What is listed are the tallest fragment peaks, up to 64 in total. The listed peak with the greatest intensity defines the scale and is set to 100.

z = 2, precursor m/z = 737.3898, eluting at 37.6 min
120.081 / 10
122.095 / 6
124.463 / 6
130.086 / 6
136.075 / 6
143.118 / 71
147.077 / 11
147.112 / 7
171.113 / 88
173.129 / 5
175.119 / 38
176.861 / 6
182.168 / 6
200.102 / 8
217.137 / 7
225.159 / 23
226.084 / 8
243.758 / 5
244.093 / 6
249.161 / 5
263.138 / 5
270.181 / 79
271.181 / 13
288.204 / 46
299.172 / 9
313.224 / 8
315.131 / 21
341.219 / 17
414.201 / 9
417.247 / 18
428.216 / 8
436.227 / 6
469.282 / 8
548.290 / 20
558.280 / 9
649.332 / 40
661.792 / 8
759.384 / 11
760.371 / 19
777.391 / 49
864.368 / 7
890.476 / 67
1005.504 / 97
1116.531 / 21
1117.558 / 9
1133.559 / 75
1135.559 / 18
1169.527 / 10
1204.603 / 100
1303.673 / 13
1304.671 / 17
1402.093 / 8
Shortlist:
  GIVAQDLQTMEIR (very high)
Modifications: none
Formula: C62H108N18O21S
Mass error: -0.5 ppm
Intensity explained: 84%
Backbone bonds with an ion: 11 of 12
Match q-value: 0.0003
Ion assignments: y10 = 1204.603 | y8 = 1005.504 | b2 = 171.113 | b3 = 270.181 | y9 = 1133.559 | a2 = 143.118 | y7 = 890.476 | y6 = 777.391 | y2 = 288.204 | y5 = 649.332 | y1 = 175.119 | AQD internal = 315.131 | y9-NH3 = 1116.531 | y4 = 548.290 | y6-NH3 = 760.371 | y3 = 417.247 | y11 isotope = 1304.671 | b4 = 341.219 | y2-NH3 = 271.181 | y11 = 1303.673 | y6-H2O = 759.384 | VAQ internal = 299.172 | VAQD internal = 414.201 | y9-H2O++ = 558.280 | AQDL internal = 428.216 | AQ internal = 200.102 | b5 = 469.282 | a4 = 313.224 | QD internal = 244.093

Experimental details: Cleavage enzyme: trypsin. Data were collected with HCD fragmentation on Q Exactive HF.